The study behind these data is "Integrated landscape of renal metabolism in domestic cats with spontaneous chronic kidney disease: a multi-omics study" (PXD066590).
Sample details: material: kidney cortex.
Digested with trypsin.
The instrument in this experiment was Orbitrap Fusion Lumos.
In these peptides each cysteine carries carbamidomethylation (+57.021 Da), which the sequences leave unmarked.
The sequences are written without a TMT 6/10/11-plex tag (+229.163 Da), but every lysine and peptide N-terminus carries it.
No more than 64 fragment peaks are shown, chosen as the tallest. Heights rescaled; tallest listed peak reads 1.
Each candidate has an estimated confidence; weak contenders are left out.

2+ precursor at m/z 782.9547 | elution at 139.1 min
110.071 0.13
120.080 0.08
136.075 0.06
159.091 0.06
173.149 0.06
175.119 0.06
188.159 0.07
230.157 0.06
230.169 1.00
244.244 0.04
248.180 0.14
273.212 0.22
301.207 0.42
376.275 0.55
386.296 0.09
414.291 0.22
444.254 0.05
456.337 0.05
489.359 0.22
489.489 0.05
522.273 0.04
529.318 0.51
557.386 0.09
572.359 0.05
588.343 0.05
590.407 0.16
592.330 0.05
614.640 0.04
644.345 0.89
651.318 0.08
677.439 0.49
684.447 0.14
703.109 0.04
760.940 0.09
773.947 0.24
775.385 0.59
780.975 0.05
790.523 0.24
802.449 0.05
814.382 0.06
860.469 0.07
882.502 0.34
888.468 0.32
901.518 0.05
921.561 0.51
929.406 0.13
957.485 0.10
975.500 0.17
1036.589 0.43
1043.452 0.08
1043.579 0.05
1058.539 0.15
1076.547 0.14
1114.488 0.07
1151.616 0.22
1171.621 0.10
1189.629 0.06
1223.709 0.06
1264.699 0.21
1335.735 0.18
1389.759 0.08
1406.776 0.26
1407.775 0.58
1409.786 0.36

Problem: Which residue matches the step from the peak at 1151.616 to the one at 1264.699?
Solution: Subtraction gives 113.083, which matches the residue mass of leucine or isoleucine (L/I) (113.084).

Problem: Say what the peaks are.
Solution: 376.28 is y1, 489.36 is y2, 590.41 is y3, 677.44 is y4, 790.52 is y5, 921.56 is y6, 1036.59 is y7, 1151.62 is y8, 1264.70 is y9, 301.21 is b1, 414.29 is b2, 529.32 is b3, 644.35 is b4, 775.39 is b5, 888.47 is b6, 975.50 is b7, 1076.55 is b8, 1189.63 is b9, 957.49 is b7-H2O, 1058.54 is b8-H2O, 1171.62 is b9-H2O, 273.21 is a1, 386.30 is a2, 860.47 is a6, 773.95 is precursor-H2O^2, 230.17 is tag ion

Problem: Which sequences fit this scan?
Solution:
  ALDDMISTLK, 0.99

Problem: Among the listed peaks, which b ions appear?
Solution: b1, b2, b3, b4, b5, b6, b7, b8 and b9.

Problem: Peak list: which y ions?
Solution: y1, y2, y3, y4, y5, y6, y7, y8 and y9.

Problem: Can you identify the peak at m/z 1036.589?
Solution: m/z 1036.589 is assigned as y7, that is, the last 7 residues (DMISTLK), charge 1+.

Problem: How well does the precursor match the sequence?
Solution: Theoretical m/z = 782.9547, thus error = 0.0 ppm.